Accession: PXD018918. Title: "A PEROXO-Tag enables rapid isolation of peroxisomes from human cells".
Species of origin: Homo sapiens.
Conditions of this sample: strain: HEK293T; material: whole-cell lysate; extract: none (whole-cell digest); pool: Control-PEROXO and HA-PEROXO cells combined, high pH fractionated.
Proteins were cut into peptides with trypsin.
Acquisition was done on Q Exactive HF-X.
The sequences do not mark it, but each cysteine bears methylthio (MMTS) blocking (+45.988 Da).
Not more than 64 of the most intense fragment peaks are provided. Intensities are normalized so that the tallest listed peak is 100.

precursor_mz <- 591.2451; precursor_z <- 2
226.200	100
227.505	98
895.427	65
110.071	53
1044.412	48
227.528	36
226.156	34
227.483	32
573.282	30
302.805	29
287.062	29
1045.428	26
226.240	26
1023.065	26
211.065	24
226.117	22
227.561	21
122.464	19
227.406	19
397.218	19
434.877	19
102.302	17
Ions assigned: 895.427 -> y8; 1044.412 -> y9 +C; 287.062 -> b2 +HC; 110.071 -> immonium H
Proposed peptides:
  HCFTSNEAAR	60%
Measured neutral mass: 1180.476 Da